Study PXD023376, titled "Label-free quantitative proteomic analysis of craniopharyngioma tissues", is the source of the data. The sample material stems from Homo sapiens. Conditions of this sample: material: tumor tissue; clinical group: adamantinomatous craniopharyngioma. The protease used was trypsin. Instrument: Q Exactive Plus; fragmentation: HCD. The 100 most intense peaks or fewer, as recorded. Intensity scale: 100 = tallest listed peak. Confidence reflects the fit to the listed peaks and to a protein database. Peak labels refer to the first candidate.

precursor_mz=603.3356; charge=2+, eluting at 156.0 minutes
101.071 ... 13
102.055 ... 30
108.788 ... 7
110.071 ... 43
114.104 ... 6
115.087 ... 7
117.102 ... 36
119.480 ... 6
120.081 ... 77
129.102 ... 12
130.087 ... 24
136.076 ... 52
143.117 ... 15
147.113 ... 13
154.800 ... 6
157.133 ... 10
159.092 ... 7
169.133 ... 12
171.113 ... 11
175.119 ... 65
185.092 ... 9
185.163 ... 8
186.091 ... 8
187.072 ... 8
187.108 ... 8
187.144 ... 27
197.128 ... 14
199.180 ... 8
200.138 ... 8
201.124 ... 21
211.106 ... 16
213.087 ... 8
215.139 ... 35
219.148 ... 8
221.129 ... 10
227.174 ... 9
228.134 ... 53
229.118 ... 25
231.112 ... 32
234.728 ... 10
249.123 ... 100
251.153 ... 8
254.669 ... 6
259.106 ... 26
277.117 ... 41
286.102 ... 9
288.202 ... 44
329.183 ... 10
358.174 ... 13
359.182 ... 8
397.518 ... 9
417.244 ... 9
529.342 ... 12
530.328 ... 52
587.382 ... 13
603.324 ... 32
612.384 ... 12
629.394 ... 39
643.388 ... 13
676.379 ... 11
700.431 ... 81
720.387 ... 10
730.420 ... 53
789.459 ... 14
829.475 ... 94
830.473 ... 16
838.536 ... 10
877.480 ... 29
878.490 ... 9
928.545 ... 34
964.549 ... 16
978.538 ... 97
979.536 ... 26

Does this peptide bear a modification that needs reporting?
None.

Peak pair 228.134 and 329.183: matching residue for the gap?
Peak-to-peak difference 101.049; matches threonine (T), residue mass 101.048.

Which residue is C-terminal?
That is arginine (R).

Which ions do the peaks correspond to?
m/z 175.12: y1
m/z 288.20: y2
m/z 529.34: y4
m/z 643.39: y5
m/z 730.42: y6
m/z 978.54: y8
m/z 228.13: b2
m/z 329.18: b3
m/z 211.11: b2-NH3
m/z 200.14: a2
m/z 101.07: imm Q
m/z 120.08: imm F
m/z 979.54: y8 isotope

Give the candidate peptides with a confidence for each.
  VQTFSNLQIR, probability 98%
Likely co-fragmented peptide: EFVEAVLELR, charge 2, m/z 602.83; its peaks: b2 277.12, y3 417.24, y4 530.33, y5 629.39, y6 700.43, y7 829.48, y8 928.55